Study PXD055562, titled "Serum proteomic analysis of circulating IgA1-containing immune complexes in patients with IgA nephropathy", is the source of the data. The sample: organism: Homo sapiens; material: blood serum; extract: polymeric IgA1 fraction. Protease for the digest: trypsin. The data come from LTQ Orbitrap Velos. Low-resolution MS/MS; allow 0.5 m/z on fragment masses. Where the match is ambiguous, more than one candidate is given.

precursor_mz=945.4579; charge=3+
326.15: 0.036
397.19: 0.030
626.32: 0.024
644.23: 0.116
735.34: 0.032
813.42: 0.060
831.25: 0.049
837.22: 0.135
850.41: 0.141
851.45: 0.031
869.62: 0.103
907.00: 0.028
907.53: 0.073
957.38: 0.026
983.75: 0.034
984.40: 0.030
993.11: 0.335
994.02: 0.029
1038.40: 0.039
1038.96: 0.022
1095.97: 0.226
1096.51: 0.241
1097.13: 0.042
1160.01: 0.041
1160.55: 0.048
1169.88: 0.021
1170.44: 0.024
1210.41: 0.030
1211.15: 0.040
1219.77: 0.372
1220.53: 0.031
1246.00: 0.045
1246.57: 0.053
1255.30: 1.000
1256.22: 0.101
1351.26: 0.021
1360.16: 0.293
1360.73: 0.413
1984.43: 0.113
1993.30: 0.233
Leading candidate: GETEVQPESPDTVVSDKGEPEQVAPLP
Certainty: fairly high
Mods: none
Chemical formula: C121H192N30O48
Calculated mass: 2833.3505 Da
Error: +0.5 ppm
Cleavages seen: 8 of 26
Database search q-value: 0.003
Matched peaks:
ion	m/z
y3	326.15
y4	397.19
b6-H2O	626.32
b6	644.23
y8	850.41
y8 isotope	851.45
b9	957.38
b19++	993.11
y20-H2O++	1038.40
y21++	1096.51
y22++	1160.55
b22++	1170.44
b23++	1219.77
b24-H2O++	1246.00
b24++	1255.30
b26-H2O++	1351.26
b26++	1360.16